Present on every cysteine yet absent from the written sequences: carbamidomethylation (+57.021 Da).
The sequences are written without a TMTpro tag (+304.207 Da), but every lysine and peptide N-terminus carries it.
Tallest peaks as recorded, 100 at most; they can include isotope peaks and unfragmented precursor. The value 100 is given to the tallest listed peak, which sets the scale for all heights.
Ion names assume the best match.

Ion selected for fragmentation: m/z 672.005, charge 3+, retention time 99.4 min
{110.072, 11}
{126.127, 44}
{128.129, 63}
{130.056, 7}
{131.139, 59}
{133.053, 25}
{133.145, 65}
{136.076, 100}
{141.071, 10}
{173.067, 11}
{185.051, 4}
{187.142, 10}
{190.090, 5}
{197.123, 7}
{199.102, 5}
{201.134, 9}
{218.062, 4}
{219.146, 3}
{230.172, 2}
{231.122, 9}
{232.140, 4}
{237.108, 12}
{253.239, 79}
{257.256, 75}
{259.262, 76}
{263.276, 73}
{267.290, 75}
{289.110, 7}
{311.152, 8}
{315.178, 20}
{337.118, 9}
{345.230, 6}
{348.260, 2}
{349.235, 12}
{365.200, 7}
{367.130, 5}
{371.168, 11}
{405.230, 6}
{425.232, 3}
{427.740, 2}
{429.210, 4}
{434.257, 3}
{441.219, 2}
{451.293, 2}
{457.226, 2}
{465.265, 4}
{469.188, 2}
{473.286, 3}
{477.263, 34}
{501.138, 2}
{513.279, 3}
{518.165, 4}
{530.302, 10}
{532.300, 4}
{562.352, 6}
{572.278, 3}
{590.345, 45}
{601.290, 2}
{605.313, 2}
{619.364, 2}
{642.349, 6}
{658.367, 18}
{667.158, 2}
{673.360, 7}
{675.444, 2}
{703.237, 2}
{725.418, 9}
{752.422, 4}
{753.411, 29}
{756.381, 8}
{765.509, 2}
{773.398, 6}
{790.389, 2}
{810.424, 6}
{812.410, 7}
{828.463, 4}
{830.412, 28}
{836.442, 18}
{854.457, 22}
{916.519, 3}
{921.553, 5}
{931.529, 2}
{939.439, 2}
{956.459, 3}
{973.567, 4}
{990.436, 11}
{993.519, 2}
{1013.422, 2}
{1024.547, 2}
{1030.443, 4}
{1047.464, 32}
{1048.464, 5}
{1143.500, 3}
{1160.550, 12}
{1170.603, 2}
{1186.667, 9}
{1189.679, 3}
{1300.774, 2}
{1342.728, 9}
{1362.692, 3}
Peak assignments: 232.140 is y2 | 345.230 is y3 | 473.286 is y4 | 530.302 is y5 | 658.367 is y6 | 773.398 is y7 | 830.412 is y8 | 990.436 is y9 | 1047.464 is y10 | 1160.550 is y11 | 477.263 is b2 | 590.345 is b3 | 753.411 is b4 | 854.457 is b5 | 1024.547 is b7 | 513.279 is y5-NH3 | 812.410 is y8-H2O | 1030.443 is y10-NH3 | 1143.500 is y11-NH3 | 836.442 is b5-H2O | 562.352 is a3 | 725.418 is a4 | 136.076 is immonium Y | 126.127 is reporter ion | 128.129 is reporter ion | 131.139 is reporter ion | 133.145 is reporter ion | 1048.464 is y10 M+1
Proposed peptide: GDLYTLGCGDQGQLGR (high, 99%)
Modifications: only the fixed ones
Matched intensity: 47%
Bonds covered: 13 of 15
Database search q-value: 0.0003
Source protein: Regulator of chromosome condensation (Rcc1, A0A9J7JUE9)
Location: 237-252
Organism: Cricetulus griseus
Peptide ends: one end was not made by the enzyme
Order not fixed by the main ion series: G1-D2, G15-R16

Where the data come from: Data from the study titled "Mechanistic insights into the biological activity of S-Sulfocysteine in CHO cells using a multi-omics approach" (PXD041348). Organism: Cricetulus griseus. Sample details: run type: fraction series; strain: CHO-K1 GS; material: cells; extract: tryptic peptides, high pH reversed-phase fraction; fraction: fraction 2. Digested with trypsin. MS used: timsTOF Pro.